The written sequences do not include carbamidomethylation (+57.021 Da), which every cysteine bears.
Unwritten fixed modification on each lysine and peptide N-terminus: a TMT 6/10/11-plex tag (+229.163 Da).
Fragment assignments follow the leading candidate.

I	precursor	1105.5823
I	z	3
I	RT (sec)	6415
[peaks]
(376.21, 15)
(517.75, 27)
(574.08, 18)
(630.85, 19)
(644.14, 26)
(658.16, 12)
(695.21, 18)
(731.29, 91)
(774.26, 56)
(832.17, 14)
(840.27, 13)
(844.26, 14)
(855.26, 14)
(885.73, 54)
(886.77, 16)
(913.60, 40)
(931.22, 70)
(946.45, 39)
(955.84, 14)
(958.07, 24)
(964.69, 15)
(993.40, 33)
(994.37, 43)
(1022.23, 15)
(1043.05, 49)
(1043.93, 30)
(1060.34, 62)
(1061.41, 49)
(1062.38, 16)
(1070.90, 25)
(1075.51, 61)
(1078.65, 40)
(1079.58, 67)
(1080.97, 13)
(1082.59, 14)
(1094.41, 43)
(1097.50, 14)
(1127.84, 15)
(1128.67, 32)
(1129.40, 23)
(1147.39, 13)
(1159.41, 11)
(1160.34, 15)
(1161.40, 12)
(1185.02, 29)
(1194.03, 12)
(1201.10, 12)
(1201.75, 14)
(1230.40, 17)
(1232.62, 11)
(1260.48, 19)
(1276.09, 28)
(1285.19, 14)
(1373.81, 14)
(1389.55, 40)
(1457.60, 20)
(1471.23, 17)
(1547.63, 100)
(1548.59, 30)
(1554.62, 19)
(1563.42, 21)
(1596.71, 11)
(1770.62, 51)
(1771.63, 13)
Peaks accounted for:
y(1) +K: 376.21
y(6): 946.45
y(7) +N: 1060.34
y(8) +V: 1159.41
y(15)²⁺: 844.26
y(21)²⁺: 1129.40
b(17)²⁺: 958.07
b(18)²⁺ +A: 993.40
b(19)²⁺ +V: 1043.05
b(20)²⁺ +A: 1078.65
b(22)²⁺ +VN: 1185.02
b(16)-H2O²⁺: 913.60
y(7) 13C: 1061.41
Sequence: SPFYVSFLAGCVAGSAAAVAVNPCDVVK, strong
Molecular formula: C144[13C]8H238N34[15N]2O42S2 | Calculated mass: 3313.7245 Da | Precursor error: +0.2 ppm | Matched intensity: 24% | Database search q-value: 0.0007 | Observed mass: 3313.725 Da | Residues the ladder does not order: S1-F7, L8-A13, G14-A17, P23-V27

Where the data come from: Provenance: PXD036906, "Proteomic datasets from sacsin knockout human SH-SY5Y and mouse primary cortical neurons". Species of origin: Mus musculus. enzyme=trypsin. These are CID spectra. Fragments were measured at unit resolution, so match them within 0.5 m/z.